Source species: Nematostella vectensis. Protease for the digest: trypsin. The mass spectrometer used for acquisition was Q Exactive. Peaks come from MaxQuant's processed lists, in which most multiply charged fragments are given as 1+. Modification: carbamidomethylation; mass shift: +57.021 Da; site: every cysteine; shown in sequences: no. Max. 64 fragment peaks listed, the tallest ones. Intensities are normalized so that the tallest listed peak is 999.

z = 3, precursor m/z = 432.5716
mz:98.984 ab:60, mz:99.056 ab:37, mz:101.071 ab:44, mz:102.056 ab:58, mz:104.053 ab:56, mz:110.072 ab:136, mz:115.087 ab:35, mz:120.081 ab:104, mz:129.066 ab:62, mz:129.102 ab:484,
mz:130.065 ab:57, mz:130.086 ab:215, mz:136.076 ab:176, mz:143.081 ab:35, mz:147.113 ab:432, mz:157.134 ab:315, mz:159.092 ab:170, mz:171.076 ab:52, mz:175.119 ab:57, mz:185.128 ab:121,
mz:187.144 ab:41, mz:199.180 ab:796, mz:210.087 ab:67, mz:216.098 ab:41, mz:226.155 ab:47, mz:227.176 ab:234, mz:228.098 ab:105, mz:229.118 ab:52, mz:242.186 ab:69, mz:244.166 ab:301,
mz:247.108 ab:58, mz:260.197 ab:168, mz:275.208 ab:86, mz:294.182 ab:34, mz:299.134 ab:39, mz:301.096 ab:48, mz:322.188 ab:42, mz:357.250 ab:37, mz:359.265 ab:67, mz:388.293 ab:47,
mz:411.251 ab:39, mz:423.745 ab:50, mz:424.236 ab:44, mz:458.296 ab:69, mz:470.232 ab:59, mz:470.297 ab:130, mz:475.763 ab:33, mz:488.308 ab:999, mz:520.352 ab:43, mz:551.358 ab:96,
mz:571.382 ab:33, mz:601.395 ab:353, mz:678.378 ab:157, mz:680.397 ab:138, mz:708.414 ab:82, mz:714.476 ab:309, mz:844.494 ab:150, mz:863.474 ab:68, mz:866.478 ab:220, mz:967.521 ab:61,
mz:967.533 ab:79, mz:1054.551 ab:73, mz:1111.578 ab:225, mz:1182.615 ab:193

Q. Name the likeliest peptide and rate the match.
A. LAGSTWEYLKK
Confidence in the match: secure, 99%

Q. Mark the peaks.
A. y1 = 147.113, y2 = 275.208, y3 = 388.293, y4 = 551.358, y5 = 680.397, y6 = 866.478, y7 = 967.521, y8 = 1054.551, y9 = 1111.578, y10 = 1182.615, b2 = 185.128, y1-18 = 129.102, y1-17 = 130.086, a2 = 157.134, int AGS = 216.098, immonium E = 102.056, immonium Y = 136.076, immonium W = 159.092

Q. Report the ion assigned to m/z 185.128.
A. The ion b2 accounts for m/z 185.128: the first 2 residues (LA), charge 1+.

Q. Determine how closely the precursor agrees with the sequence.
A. From the calculated m/z, 432.5713, an error of +0.6 ppm follows.

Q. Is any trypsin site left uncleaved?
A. missed=1; after K10.

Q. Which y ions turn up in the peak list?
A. y1, y2, y3, y4, y5, y6, y7, y8, y9 and y10.